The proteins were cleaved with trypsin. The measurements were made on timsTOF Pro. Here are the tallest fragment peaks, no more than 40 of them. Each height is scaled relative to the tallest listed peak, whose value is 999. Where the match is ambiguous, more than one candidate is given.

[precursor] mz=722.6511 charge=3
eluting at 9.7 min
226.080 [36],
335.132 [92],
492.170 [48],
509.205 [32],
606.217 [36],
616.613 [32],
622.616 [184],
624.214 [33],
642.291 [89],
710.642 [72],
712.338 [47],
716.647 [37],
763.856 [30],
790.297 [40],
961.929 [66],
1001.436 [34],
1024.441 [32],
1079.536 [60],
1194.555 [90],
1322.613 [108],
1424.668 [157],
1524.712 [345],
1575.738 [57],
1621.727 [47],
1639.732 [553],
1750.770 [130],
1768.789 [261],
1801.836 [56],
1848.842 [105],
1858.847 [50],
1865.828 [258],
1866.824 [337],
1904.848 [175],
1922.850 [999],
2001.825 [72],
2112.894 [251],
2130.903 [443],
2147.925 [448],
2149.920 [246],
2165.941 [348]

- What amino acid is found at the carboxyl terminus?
  The residue is lysine (K).

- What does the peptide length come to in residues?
  19 amino acid residues.

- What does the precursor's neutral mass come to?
  2164.931 Da, obtained as 3 × (m/z − 1.00728).

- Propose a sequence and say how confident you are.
  ENGPEDTTQDDDM(ox)KQSIVK, confident

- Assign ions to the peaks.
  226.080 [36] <b2-H2O>,
335.132 [92] <unknown>,
492.170 [48] <unknown>,
509.205 [32] <unknown>,
606.217 [36] <unknown>,
616.613 [32] <unknown>,
622.616 [184] <y16^3>,
624.214 [33] <b6-H2O>,
642.291 [89] <unknown>,
710.642 [72] <unknown>,
712.338 [47] <y12^2>,
716.647 [37] <parent-H2O^3>,
763.856 [30] <unknown>,
790.297 [40] <unknown>,
961.929 [66] <y17^2>,
1001.436 [34] <unknown>,
1024.441 [32] <unknown>,
1079.536 [60] <y9>,
1194.555 [90] <y10>,
1322.613 [108] <y11>,
1424.668 [157] <unknown>,
1524.712 [345] <y13>,
1575.738 [57] <y14-CH4SO>,
1621.727 [47] <y14-H2O>,
1639.732 [553] <y14>,
1750.770 [130] <y15-H2O>,
1768.789 [261] <y15>,
1801.836 [56] <y16-CH4SO>,
1848.842 [105] <unknown>,
1858.847 [50] <y17-CH4SO>,
1865.828 [258] <y16>,
1866.824 [337] <y16 M+1>,
1904.848 [175] <y17-H2O>,
1922.850 [999] <y17>,
2001.825 [72] <b18-H2O>,
2112.894 [251] <unknown>,
2130.903 [443] <unknown>,
2147.925 [448] <unknown>,
2149.920 [246] <unknown>,
2165.941 [348] <parent>